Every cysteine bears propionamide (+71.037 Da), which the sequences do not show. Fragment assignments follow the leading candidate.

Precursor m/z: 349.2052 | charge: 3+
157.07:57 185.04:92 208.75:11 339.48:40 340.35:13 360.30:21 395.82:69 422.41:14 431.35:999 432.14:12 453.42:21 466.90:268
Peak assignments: 185.04 (b2), 360.30 (y6(2+)), 395.82 (y7(2+)), 431.35 (y8(2+)), 466.90 (y9(2+))
Proposed peptide: LAAASSEIKR (0.99)
Mods: none; Elemental formula: C44H80N14O15; Precursor mass error: +1.0 ppm; Intensity explained: 90%; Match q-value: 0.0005

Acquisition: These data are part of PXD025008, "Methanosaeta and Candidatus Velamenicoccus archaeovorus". Recorded for this sample: run type: fraction series; organism: Methanosaeta and Candidatus Velamenicoccus archaeovorus (enrichment culture); material: cells; medium: methanogenic medium with limonene as carbon source; extract: 10 000 S pellet (10kS cells); fraction: gel slice 10. Protein cleavage by trypsin. Recorded with CID fragmentation (instrument: LTQ Orbitrap Velos). MS2 resolution: low (0.5 m/z tolerance).